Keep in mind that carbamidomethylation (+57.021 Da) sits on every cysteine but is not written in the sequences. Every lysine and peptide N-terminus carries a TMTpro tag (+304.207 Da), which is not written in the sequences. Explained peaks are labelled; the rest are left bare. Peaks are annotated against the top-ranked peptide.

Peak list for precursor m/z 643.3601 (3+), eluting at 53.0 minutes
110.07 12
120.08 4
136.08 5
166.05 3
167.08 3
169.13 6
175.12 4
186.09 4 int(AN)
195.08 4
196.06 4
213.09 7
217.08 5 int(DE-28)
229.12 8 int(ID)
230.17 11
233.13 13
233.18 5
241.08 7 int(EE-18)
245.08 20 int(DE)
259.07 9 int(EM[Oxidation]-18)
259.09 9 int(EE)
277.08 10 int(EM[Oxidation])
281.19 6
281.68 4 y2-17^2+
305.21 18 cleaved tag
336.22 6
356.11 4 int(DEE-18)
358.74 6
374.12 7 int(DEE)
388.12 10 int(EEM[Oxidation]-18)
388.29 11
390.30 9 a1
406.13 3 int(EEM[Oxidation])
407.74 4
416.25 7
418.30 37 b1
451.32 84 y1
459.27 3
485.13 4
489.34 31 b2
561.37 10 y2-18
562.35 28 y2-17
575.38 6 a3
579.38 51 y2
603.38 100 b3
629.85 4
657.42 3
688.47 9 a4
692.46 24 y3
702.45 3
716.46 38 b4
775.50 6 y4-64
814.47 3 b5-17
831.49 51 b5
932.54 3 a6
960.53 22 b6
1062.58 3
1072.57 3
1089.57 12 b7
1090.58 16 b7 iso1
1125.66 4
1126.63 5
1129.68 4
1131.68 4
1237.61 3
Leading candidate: LANIDEEM[Oxidation]LQK
Confidence: 99%
Competing matches: none
Modified residues: oxidation on M8 | Formula: C71[13C]14H144N16[15N]4O27S | Calculated monoisotopic mass: 1927.0582 Da | Share of listed intensity explained: 80% | Backbone bonds with an ion: 10 of 10 | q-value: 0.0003 | Precursor neutral mass: 1927.058 Da | Order taken from the database: none

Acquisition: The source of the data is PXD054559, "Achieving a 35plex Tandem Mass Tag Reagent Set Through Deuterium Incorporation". Taxonomy: Homo sapiens. Conditions of this sample: material: cells. Digestion: trypsin. Fragmentation was carried out by HCD.